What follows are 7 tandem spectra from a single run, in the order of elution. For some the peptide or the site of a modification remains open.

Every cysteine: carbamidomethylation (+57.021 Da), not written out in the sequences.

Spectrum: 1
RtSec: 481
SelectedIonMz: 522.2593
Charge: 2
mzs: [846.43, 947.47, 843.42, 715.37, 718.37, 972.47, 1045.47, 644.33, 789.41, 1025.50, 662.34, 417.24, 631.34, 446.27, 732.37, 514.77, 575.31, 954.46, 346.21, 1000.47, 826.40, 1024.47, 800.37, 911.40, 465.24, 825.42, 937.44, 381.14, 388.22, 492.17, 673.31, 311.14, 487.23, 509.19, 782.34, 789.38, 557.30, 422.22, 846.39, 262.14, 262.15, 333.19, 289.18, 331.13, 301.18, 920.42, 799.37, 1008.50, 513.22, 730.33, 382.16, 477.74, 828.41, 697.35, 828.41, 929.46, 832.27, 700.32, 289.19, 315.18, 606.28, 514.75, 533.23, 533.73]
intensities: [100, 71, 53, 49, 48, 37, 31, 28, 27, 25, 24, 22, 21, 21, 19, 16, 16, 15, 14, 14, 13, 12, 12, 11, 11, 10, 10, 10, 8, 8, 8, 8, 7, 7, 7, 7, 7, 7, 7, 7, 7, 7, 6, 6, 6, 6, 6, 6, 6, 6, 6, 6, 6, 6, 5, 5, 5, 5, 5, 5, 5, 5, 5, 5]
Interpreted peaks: {"y2": 262.15, "y3": 333.19, "y4": 446.27, "y5": 575.31, "y6": 644.33, "y7": 715.37, "y8": 843.42, "y8^2": 422.22, "y9": 972.47, "y3-H2O": 315.18, "y5-H2O": 557.30, "y7-H2O": 697.35, "y8-H2O": 825.42, "y8-NH3": 826.40, "y9-H2O": 954.46, "y9-H2O^2": 477.74, "b3-H2O": 311.14}
Proposed sequence: AEQAS[Dehydrated]ELASR, 0.80; else another sequence or form, 0.20

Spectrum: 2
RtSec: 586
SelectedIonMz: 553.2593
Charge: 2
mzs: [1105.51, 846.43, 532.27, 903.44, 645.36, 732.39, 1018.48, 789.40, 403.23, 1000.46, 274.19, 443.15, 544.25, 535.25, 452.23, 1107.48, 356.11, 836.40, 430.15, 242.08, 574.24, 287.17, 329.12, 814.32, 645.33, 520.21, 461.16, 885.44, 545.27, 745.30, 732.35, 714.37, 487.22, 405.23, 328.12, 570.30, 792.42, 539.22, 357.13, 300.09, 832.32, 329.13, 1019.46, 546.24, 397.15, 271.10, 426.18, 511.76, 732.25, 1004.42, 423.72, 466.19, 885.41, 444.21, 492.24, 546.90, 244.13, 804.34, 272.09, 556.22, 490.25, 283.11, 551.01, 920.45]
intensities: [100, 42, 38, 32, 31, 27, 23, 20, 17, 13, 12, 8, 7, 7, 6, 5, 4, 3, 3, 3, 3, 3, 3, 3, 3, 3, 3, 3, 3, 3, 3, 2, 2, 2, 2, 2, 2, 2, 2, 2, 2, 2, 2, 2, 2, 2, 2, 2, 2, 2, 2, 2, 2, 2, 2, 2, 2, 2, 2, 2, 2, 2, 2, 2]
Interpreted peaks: {"y2": 274.19, "y3": 403.23, "y4": 532.27, "y5": 645.36, "y6": 732.39, "y7": 789.40, "y8": 846.43, "y8^2": 423.72, "y9": 903.44, "y9^2": 452.23, "y10": 1018.48, "b6": 461.16, "b7": 574.24, "b9": 832.32, "y6-H2O": 714.37, "y9-H2O": 885.44, "y10-H2O": 1000.46, "b3-H2O": 242.08, "b6-H2O": 443.15, "b9-H2O": 814.32, "a9": 804.34, "precursor-H2O^2": 544.25, "precursor": 1105.51}
Proposed sequence: SN[Deamidated]GGGSLEEVR, 0.98

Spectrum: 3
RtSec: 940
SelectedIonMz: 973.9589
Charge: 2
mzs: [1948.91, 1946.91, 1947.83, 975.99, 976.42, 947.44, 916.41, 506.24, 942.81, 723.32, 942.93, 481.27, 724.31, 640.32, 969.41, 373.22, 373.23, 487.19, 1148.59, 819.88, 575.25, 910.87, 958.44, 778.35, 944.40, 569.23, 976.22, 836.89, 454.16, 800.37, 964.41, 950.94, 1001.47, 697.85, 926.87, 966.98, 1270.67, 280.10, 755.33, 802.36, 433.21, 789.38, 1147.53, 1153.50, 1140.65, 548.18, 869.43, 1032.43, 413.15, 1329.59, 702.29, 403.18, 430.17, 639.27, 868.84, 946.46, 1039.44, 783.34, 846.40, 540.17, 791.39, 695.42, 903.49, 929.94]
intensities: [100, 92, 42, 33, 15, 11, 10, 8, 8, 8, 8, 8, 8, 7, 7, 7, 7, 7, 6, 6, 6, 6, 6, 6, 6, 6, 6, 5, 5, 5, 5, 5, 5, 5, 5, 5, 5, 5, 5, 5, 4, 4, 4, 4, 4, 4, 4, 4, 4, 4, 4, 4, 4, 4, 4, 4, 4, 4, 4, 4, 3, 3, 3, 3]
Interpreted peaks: {"y3": 373.22, "y7": 789.38, "y8": 846.40, "y9": 947.44, "b3": 430.17, "b4": 487.19, "b7": 800.37, "b3-NH3": 413.15, "b5-NH3": 569.23, "b7-NH3": 783.34, "precursor": 1946.91}
Proposed sequence: WNEGVDVSITGNSTNPTR, 0.70; else another sequence or form, 0.30

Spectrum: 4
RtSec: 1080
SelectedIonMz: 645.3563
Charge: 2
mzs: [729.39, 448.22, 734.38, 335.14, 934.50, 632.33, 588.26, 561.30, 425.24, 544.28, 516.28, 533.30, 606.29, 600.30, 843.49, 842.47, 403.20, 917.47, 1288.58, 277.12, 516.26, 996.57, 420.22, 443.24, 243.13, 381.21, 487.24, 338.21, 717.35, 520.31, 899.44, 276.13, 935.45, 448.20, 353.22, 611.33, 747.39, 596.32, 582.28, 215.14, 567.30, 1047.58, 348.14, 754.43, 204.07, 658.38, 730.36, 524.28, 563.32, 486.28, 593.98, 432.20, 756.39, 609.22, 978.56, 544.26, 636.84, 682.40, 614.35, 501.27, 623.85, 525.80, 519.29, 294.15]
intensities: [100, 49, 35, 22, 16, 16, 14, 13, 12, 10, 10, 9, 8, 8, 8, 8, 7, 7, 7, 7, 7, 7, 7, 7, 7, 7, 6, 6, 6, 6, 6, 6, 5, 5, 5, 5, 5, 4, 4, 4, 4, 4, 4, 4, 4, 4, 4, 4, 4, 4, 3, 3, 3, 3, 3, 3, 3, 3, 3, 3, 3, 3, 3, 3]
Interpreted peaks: {"y2": 294.15, "y5": 606.29, "y6": 734.38, "y8": 934.50, "y9": 1047.58, "b2": 243.13, "b4": 443.24, "b9": 996.57, "y2-NH3": 277.12, "y6-NH3": 717.35, "y8-NH3": 917.47, "b3-H2O": 338.21, "b4-H2O": 425.24, "b9-H2O": 978.56, "a2": 215.14, "precursor-NH3^2": 636.84}
Proposed sequence: EILSIKPSQQF, 0.99

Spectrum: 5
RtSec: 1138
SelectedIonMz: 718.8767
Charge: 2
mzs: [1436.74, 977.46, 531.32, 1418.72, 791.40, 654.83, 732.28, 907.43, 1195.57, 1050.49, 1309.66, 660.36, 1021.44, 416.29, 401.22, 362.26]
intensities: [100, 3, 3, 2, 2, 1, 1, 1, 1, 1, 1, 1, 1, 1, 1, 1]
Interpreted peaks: {"y4": 416.29, "y5": 531.32, "y6": 660.36, "y7": 791.40, "y9": 977.46, "y11": 1195.57, "y12^2": 654.83, "precursor": 1436.74}
Proposed sequence: KLFAADMEDVLGK, 0.90

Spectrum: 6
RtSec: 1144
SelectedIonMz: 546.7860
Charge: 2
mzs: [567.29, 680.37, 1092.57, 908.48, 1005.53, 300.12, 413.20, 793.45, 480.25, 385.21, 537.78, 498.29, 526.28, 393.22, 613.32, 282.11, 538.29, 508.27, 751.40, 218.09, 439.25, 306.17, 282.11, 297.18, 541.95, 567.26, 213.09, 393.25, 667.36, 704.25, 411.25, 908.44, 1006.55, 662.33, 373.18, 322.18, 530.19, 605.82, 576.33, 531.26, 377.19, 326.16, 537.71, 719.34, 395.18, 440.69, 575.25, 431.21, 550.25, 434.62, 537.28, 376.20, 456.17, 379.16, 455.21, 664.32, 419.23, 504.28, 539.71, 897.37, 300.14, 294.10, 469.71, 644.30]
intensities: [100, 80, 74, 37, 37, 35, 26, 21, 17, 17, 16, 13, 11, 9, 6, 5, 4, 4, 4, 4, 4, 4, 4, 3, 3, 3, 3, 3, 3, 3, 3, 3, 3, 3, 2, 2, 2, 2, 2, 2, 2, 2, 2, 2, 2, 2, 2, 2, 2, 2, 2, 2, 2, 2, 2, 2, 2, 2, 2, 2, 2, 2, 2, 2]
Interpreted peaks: {"y2": 322.18, "y3": 393.22, "y4": 480.25, "y5": 567.29, "y6": 680.37, "y7": 793.45, "y8": 908.48, "y9": 1005.53, "b3": 300.12, "b4": 413.20, "b5": 526.28, "b6": 613.32, "y3-NH3": 376.20, "y5-NH3": 550.25, "b3-H2O": 282.11, "b5-H2O": 508.27, "a4": 385.21, "a5": 498.29, "precursor-H2O^2": 537.78, "precursor": 1092.57, "internal PD": 213.09, "internal PDLI": 439.25}
Proposed sequence: SPDLISSAFR, 0.99

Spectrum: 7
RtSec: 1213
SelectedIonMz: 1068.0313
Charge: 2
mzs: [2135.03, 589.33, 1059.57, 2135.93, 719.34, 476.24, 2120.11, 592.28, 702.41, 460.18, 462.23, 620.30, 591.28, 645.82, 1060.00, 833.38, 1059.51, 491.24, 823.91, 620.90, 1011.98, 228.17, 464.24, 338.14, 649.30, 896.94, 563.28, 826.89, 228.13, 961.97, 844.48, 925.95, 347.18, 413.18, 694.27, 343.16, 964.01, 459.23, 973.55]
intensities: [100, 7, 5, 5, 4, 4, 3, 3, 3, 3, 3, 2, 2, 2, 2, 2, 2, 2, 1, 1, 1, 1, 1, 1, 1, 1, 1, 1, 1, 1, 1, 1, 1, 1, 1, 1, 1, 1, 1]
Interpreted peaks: {"y4": 476.24, "y5": 589.33, "y6": 702.41, "y8": 844.48, "y11": 1059.57, "y19^2": 896.94, "b4": 343.16, "b6": 591.28, "b8": 719.34, "b9": 833.38, "a6": 563.28, "precursor-NH3^2": 1059.51, "precursor": 2135.03}
Proposed sequence: GIDGFTGANDGASGAAAILETAR, 0.90

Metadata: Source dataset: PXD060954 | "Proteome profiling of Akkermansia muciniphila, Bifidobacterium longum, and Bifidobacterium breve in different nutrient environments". Organism: Akkermansia muciniphila ATCC BAA-835. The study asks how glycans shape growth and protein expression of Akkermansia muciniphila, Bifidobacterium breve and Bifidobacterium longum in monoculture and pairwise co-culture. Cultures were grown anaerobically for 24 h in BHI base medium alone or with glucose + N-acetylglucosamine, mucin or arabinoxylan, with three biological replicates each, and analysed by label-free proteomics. Conditions of this sample: strain: ATCC BAA-835; treatment: monoculture; medium: BHI base medium; material: cell pellet; time: 24 h. Protein digestion was performed with trypsin. Tandem mass spectra were obtained on timsTOF Pro.